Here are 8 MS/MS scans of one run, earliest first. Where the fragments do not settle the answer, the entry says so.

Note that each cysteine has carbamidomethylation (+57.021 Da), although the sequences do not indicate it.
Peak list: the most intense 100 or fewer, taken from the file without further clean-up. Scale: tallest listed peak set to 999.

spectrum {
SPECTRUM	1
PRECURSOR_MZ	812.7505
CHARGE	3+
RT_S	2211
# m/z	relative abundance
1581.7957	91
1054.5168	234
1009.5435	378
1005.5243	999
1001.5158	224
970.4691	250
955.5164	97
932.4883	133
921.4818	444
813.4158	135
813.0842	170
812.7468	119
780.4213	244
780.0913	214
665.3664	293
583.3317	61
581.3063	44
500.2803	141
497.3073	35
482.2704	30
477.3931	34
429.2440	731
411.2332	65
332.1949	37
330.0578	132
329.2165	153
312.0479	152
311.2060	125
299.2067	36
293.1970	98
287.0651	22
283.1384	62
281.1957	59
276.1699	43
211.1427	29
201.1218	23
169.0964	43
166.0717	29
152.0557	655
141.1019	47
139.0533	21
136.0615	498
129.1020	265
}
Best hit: KSLPAPVAQRPDS[Phospho]PGGGLQAPGQK - fairly confident
Mods: phosphorylation on S13
Theoretical neutral mass: 2435.2322 Da
Mass error: -1.0 ppm
Bond coverage: 7 of 23
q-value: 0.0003
Marked peaks: 129.1020 y1-H2O, 141.1019 int(PA-CO), 169.0964 int(PA), 201.1218 int(SL), 211.1427 int(LP), 283.1384 int(PGQ), 311.2060 b3-H2O, 329.2165 b3, 332.1949 y3, 411.2332 y4-H2O, 429.2440 y4, 497.3073 b5, 500.2803 y5, 665.3664 b13-H3PO4^2, 780.0913 prec-H3PO4^3, 780.4213 prec-H3PO4^3 isotope, 812.7468 prec^3, 813.0842 prec^3 isotope, 813.4158 prec^3 2nd isotope, 921.4818 y19-H3PO4^2, 955.5164 b20-H3PO4^2, 970.4691 y19^2, 1005.5243 y21-H3PO4^2, 1009.5435 y11, 1054.5168 y21^2, 1581.7957 b15

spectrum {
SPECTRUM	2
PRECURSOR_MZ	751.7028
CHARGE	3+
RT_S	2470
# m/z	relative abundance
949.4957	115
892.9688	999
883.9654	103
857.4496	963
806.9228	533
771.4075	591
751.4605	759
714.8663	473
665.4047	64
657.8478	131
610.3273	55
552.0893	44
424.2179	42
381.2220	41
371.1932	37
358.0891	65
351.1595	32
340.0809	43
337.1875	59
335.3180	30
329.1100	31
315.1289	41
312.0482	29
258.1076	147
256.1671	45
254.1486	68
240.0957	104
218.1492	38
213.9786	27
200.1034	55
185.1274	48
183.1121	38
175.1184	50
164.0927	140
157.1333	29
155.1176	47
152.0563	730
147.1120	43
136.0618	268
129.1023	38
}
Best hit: TS[Phospho]SIATALNTSGAGGSRPAQAVR - tentative; else TSS[Phospho]IATALNTSGAGGSRPAQAVR - doubtful; else T[Phospho]SSIATALNTSGAGGSRPAQAVR - doubtful
Marked peaks (best match): 157.1333 int(IA-CO), 175.1184 y1, 185.1274 int(IA), 200.1034 int(AQ), 258.1076 b3-H3PO4, 371.1932 b4-H3PO4, 657.8478 y14^2, 714.8663 y15^2, 771.4075 y16^2, 806.9228 y17^2, 857.4496 y18^2, 883.9654 y19-H2O^2, 892.9688 y19^2

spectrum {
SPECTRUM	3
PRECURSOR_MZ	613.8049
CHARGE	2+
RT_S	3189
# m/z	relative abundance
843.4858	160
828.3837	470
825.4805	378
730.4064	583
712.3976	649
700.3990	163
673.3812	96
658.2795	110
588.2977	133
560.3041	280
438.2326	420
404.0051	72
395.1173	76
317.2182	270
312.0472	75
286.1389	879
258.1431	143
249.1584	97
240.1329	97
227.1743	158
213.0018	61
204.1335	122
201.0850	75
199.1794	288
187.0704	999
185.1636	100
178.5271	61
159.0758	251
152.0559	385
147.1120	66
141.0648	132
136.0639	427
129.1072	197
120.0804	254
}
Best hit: GEVLGLS[Phospho]SSLGK - leaning; else GEVLGLSS[Phospho]SLGK - doubtful; else GEVLGLSSS[Phospho]LGK - doubtful
Marked peaks (best match): 147.1120 y1, 159.0758 a2, 187.0704 b2, 204.1335 y2, 258.1431 a3, 286.1389 b3, 317.2182 y3, 438.2326 b5-H2O, 560.3041 y6-H3PO4, 658.2795 y6, 673.3812 y7-H3PO4, 730.4064 y8-H3PO4, 828.3837 y8, 843.4858 y9-H3PO4

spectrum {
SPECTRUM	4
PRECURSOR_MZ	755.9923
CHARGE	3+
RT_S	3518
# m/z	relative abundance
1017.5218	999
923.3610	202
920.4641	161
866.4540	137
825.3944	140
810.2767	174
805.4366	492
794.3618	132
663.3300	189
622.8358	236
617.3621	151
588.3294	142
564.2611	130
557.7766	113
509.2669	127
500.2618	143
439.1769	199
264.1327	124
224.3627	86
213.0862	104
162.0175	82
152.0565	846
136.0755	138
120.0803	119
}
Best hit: RGS[Phospho]GDTS[Phospho]SLIDPDTSLSELR - doubtful; else RGS[Phospho]GDTSS[Phospho]LIDPDTSLSELR - doubtful; else RGSGDT[Phospho]S[Phospho]SLIDPDTSLSELR - doubtful; else RGSGDTS[Phospho]S[Phospho]LIDPDTSLSELR - doubtful
Marked peaks (best match): 213.0862 int(DP), 500.2618 y9-H2O^2, 509.2669 y9^2, 557.7766 y10-H2O^2, 617.3621 y5, 805.4366 y7, 810.2767 b8-H3PO4, 920.4641 y8, 923.3610 b9-H3PO4, 1017.5218 y9

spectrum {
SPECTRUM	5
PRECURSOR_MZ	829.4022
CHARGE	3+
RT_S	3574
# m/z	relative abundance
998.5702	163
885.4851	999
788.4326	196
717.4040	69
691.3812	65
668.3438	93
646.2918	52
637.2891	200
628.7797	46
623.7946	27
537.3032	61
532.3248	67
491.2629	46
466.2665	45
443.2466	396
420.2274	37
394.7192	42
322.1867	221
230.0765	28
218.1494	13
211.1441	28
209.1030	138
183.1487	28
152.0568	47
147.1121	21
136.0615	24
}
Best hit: AHLPLGQSNS[Phospho]CGSVLPPSLAAMAK - tentative; else AHLPLGQS[Phospho]NSCGSVLPPSLAAMAK - doubtful; else AHLPLGQSNSCGS[Phospho]VLPPSLAAMAK - doubtful
Marked peaks (best match): 147.1121 y1, 183.1487 int(LP-CO), 209.1030 b2, 211.1441 int(LP), 218.1494 y2, 322.1867 b3, 394.7192 y8^2, 420.2274 y4, 443.2466 y9^2, 466.2665 int(PPSLA), 491.2629 y5, 532.3248 b5, 537.3032 int(PPSLAA), 646.2918 b13-H3PO4^2, 691.3812 y7, 717.4040 b7, 788.4326 y8, 885.4851 y9, 998.5702 y10

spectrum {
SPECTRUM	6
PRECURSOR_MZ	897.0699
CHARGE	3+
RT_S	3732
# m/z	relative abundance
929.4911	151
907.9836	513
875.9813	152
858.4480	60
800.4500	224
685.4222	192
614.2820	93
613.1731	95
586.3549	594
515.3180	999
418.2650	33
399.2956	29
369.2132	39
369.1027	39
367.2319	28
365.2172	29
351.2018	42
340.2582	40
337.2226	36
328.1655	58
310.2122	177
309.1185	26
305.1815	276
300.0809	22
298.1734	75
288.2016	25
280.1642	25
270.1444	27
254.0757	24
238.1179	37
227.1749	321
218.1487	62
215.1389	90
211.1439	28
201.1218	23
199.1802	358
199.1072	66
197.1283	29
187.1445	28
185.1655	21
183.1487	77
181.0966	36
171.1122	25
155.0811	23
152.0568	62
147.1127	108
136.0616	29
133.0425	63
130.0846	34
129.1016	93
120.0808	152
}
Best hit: LILTDSGSAPTFCS[Phospho]DDEDVAPLSAK - leaning; else LILTDSGSAPT[Phospho]FCSDDEDVAPLSAK - doubtful
Marked peaks (best match): 120.0808 imm(F), 129.1016 y1-H2O, 130.0846 y1-NH3, 133.0425 imm(C(cam)), 147.1127 y1, 171.1122 int(VA), 181.0966 int(PT-H2O), 183.1487 int(PL-CO), 187.1445 int(LT-CO), 197.1283 int(LT-H2O), 199.1072 int(PT), 199.1802 a2, 201.1218 y2-NH3, 211.1439 int(PL), 215.1389 int(LT), 218.1487 y2, 227.1749 b2, 270.1444 int(APT), 280.1642 int(PLS-H2O), 298.1734 int(PLS), 305.1815 y3, 340.2582 b3, 369.2132 int(APLS), 418.2650 y4, 515.3180 y5, 586.3549 y6, 685.4222 y7, 800.4500 y8, 858.4480 b9, 929.4911 y9

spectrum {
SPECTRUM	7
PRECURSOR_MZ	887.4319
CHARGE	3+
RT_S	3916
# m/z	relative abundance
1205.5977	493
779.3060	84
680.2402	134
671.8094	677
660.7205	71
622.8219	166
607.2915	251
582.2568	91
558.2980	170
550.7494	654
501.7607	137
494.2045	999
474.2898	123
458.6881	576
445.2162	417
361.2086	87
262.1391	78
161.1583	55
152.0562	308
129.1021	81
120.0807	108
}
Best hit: RGSS[Phospho]PDVHALLEITEESDAVLVDK - leaning; else RGS[Phospho]SPDVHALLEITEESDAVLVDK - doubtful
Marked peaks (best match): 129.1021 y1-H2O, 262.1391 y2, 361.2086 y3, 445.2162 b9-H3PO4^2, 458.6881 b8^2, 474.2898 y4, 494.2045 b9^2, 501.7607 b10-H3PO4^2, 550.7494 b10^2, 558.2980 b11-H3PO4^2, 582.2568 b6-H3PO4, 607.2915 b11^2, 622.8219 b12-H3PO4^2, 671.8094 b12^2, 680.2402 b6, 779.3060 b7, 1205.5977 y11

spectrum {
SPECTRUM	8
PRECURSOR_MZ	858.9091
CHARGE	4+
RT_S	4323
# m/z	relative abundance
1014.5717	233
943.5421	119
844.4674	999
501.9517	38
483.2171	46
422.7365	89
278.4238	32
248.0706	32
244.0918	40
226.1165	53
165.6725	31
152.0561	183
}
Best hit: SCS[Phospho]PSPVSPQVQPQAADTISDSVAVPASLLGMR - doubtful; else SCSPS[Phospho]PVSPQVQPQAADTISDSVAVPASLLGMR - doubtful; else SCSPSPVS[Phospho]PQVQPQAADTISDSVAVPASLLGMR - doubtful
Marked peaks (best match): 226.1165 int(PQ), 248.0706 b2, 422.7365 y8^2, 483.2171 int(PQAAD), 844.4674 y8, 943.5421 y9, 1014.5717 y10

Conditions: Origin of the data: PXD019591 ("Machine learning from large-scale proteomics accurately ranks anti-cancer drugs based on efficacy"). The origin of the sample is Homo sapiens. Proteins were cut into peptides with trypsin. What were the spectra measured on? Q Exactive Plus.